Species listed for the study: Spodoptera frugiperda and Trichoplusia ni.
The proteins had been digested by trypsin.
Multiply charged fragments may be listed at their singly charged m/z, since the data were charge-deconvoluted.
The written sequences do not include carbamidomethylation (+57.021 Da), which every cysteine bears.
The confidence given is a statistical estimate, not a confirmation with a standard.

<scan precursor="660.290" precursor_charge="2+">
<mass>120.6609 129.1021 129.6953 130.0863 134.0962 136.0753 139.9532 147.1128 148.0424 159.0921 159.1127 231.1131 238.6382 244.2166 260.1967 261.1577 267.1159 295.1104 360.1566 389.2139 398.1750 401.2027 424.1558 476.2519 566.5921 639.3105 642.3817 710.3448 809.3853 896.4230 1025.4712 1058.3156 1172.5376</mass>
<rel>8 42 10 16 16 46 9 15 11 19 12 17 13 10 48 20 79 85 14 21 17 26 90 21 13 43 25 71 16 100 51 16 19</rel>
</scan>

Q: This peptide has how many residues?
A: 11 amino acid residues.

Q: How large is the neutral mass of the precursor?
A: 1318.565 Da, from (m/z − 1.00728) × 2.

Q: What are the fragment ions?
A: 147.11 -> y1 +K, 261.16 -> y2 +N, 389.21 -> y4 +GA, 476.25 -> y5 +S, 639.31 -> y6 +Y, 710.34 -> y7 +A, 896.42 -> y8 +W, 1025.47 -> y9 +E, 1172.54 -> y10 +F, 295.11 -> b2 +M(ox)F, 424.16 -> b3 +E, 129.10 -> y1-H2O, 130.09 -> y1-NH3, 231.11 -> b2-CH4SO, 360.16 -> b3-CH4SO, 267.12 -> a2, 136.08 -> imm(Y), 159.09 -> imm(W)

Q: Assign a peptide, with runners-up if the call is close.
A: M(ox)FEWAYSGANK
Conf.: 99%
Competing matches: none